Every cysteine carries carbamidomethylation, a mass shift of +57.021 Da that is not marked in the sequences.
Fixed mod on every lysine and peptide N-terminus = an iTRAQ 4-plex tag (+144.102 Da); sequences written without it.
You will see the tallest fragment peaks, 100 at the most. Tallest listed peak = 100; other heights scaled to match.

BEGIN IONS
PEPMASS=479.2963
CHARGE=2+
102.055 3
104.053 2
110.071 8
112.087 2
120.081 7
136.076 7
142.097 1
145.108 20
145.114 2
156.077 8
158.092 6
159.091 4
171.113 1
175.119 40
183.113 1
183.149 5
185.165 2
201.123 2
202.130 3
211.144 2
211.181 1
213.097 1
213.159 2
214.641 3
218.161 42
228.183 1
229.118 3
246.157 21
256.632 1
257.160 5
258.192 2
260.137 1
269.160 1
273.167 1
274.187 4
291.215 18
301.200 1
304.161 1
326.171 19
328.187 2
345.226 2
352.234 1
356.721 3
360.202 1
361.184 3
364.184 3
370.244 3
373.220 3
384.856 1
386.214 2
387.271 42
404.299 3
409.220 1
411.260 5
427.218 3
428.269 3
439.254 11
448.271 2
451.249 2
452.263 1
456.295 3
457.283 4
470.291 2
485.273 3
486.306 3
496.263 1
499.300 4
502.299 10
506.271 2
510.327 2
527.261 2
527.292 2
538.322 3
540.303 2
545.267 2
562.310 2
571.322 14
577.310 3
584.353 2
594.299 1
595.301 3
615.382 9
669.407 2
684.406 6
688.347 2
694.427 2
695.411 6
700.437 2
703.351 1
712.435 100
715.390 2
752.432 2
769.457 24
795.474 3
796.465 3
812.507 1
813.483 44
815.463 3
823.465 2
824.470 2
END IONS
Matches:
- TPLDLVR | firm
Mods: only the fixed ones | Precursor error: +0.4 ppm | Backbone bonds with an ion: 6 of 6 | Protein's organism: Mus musculus | Measured neutral mass: 956.578 Da | Residues the ladder does not order: none
Fragment annotation: 712.435 -> y6 | 218.161 -> a1 | 387.271 -> y3 | 175.119 -> y1 | 246.157 -> b1 | 145.108 -> tag ion | 326.171 -> int. PLD | 571.322 -> b4 | 439.254 -> int. PLDL | 502.299 -> y4 | 615.382 -> y5 | 158.092 -> y1-NH3 | 684.406 -> b5 | 695.411 -> y6-NH3 | 257.160 -> y2-NH3 | 183.149 -> int. PL-CO | 274.187 -> y2 | 538.322 -> int. PLDLV | 456.295 -> b3 | 229.118 -> int. LD | 485.273 -> y4-NH3 | 356.721 -> y6^2 | 370.244 -> y3-NH3 | 694.427 -> y6-H2O | 213.159 -> int. LV | 211.144 -> int. PL | 185.165 -> int. LV-CO | 201.123 -> int. LD-CO | 470.291 -> prec-H2O^2 | 328.187 -> int. DLV | 112.087 -> imm R-NH3

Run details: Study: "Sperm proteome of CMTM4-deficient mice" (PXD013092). Taxon: Mus musculus. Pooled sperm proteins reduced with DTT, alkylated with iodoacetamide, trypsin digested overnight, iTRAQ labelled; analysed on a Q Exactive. Protease: trypsin. For these measurements the instrument was Q Exactive.